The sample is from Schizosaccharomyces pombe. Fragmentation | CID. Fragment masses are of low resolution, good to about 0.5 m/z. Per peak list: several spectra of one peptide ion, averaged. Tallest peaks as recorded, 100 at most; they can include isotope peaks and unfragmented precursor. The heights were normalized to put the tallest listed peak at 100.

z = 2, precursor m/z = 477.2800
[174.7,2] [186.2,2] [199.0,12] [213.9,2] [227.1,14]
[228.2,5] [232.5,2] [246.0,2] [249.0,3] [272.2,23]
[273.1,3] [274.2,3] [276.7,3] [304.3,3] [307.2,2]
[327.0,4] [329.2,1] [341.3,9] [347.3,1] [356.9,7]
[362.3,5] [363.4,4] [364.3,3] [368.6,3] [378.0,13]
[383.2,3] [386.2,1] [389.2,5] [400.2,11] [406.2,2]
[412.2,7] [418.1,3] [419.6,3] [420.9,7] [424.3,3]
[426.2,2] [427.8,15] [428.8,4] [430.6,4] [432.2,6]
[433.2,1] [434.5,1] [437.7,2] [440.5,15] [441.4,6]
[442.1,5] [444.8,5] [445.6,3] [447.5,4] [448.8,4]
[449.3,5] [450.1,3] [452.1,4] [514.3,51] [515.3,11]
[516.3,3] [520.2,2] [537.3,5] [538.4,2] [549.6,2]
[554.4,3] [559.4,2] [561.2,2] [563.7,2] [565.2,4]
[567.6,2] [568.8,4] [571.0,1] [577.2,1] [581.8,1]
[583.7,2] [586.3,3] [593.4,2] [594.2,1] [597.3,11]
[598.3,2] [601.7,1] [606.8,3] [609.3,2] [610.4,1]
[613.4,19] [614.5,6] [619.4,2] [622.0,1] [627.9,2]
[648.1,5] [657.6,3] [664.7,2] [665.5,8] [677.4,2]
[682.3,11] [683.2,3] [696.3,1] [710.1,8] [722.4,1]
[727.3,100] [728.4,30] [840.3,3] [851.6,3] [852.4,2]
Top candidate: ILNVNQPR
Conf.: high, 99%
Mods: none | Chemical formula: C41H72N14O12 | Intensity explained: 56% | Bonds covered: 5 of 7 | Taxon: Schizosaccharomyces pombe | Order not fixed by the main ion series: P7-R8
Peak assignments:
272.2 → y2
400.2 → y3
514.3 → y4
613.4 → y5
727.3 → y6
227.1 → b2
341.3 → b3
440.5 → b4
554.4 → b5
682.3 → b6
537.3 → b5-NH3
665.5 → b6-NH3
199.0 → a2
441.4 → b4 M+1
515.3 → y4 M+1
538.4 → b5-NH3 M+1
614.5 → y5 M+1
683.2 → b6 M+1
728.4 → y6 M+1